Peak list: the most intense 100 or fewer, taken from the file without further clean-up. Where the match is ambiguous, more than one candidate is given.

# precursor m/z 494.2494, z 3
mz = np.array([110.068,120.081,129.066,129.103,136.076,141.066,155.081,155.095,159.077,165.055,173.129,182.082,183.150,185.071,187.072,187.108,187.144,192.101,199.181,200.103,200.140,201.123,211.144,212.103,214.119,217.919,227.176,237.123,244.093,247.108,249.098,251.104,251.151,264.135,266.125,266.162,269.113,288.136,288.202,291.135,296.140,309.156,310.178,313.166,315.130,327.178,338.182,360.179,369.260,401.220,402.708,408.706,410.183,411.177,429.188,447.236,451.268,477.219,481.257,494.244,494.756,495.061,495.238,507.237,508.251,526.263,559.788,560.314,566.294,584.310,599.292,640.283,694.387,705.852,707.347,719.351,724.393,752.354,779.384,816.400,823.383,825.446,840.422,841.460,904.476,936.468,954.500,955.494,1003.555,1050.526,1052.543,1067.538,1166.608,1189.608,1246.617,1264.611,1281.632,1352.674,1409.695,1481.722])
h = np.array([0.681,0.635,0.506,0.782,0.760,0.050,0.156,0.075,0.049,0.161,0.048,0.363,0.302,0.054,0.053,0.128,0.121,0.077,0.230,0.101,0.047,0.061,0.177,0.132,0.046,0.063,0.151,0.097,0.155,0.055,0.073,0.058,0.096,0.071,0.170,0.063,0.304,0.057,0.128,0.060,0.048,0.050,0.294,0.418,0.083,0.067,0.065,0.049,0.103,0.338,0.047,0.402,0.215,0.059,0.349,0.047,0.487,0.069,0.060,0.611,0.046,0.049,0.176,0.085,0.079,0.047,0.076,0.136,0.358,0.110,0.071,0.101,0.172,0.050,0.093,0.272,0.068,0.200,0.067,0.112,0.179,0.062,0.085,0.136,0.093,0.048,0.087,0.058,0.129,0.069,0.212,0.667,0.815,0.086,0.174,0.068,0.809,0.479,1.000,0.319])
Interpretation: HQYPNFKDIRY
Estimated confidence: 99%
Modifications: none
Formula: C69H97N19O18
Calculated monoisotopic mass: 1479.7259 Da
Precursor mass error: +0.3 ppm
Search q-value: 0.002
Organism: Homo sapiens
Annotated peaks: 120.08 immonium F | 136.08 immonium Y | 182.08 y1 | 249.10 b2-17 | 266.13 b2 | 338.18 y2 | 411.18 b3-18 | 429.19 b3 | 451.27 y3 | 566.29 y4 | 640.28 b5 | 694.39 y5 | 841.46 y6 | 1052.54 y8

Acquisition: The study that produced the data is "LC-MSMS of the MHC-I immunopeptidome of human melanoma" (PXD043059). Taxon: Homo sapiens. Experimental condition: extract: MHC class I immunoprecipitated peptides. Was there a digestion step? No, the peptides were measured without protease treatment. Measurements were performed with orbitrap as the instrument.